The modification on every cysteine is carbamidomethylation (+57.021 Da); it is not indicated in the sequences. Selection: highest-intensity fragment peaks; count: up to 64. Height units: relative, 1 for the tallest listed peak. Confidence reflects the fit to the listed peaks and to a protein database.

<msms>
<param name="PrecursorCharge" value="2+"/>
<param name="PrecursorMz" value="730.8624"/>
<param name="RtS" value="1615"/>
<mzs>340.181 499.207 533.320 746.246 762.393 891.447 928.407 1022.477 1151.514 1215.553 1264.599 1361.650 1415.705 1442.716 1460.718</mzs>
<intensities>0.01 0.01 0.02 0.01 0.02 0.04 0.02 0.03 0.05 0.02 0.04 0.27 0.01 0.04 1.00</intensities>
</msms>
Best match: VPLEMENDSSLVK (prob. 0.99)
Precursor error: -8.6 ppm; Intensity explained: 95%; Bonds covered: 8 of 12; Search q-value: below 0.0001; Protein: UDENN domain-containing protein (PDIGIT_LOCUS7113, A0A9W4UE64); Location: 626-638; Taxon: Periconia digitata; Measured neutral mass: 1459.710 Da; Residues the ladder does not order: N7-D8, S9-L11, V12-K13
Peak assignments:
| m/z | ion |
|---|---|
| 340.181 | internal PLE |
| 533.320 | y5 |
| 762.393 | y7 |
| 891.447 | y8 |
| 928.407 | b8 |
| 1022.477 | y9 |
| 1151.514 | y10 |
| 1215.553 | b11 |
| 1264.599 | y11 |
| 1361.650 | y12 |
| 1460.718 | precursor |

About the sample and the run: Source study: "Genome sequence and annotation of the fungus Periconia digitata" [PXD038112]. The sample comes from Periconia digitata. Sample details: strain: Y3 (CNCM I-4278); material: mycelium. The sample was digested using trypsin. Data acquired on timsTOF Pro.